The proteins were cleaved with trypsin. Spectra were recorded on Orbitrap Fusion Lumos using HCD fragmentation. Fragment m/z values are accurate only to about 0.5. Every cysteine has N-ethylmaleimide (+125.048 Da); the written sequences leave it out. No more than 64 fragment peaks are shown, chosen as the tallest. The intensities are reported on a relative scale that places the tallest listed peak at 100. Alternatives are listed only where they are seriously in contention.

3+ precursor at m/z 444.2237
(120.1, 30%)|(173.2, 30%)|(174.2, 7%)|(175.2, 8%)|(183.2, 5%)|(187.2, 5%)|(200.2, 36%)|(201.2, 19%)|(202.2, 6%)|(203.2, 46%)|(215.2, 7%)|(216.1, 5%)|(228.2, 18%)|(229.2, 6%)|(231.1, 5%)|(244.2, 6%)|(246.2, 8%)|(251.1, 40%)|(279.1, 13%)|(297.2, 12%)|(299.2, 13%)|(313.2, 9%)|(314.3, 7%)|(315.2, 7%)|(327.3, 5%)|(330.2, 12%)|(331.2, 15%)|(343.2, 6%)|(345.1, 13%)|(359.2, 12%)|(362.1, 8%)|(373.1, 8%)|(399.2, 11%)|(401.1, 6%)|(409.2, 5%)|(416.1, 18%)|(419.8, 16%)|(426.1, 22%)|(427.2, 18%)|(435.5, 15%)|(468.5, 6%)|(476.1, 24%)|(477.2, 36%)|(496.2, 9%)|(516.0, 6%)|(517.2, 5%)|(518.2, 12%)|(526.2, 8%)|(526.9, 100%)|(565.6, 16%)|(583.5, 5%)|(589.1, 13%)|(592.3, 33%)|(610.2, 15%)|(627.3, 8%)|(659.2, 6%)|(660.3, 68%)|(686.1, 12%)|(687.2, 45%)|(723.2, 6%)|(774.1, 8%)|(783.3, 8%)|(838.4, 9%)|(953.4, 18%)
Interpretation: FMVDDLNHLAR (almost certain, 99%)
Modified residues: none
Theoretical neutral mass: 1329.6500 Da
Backbone bonds with an ion: 10 of 10
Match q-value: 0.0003
Residues whose order the peaks leave open: none
Fragment matches: {"175.2": "y1", "246.2": "y2", "359.2": "y3", "496.2": "y4", "610.2": "y5", "362.1": "y6++", "838.4": "y7", "419.8": "y7++", "953.4": "y8", "477.2": "y8++", "526.9": "y9++", "592.3": "y10++", "279.1": "b2", "228.2": "y2-H2O", "409.2": "b7-H2O++", "251.1": "a2", "120.1": "imm. F"}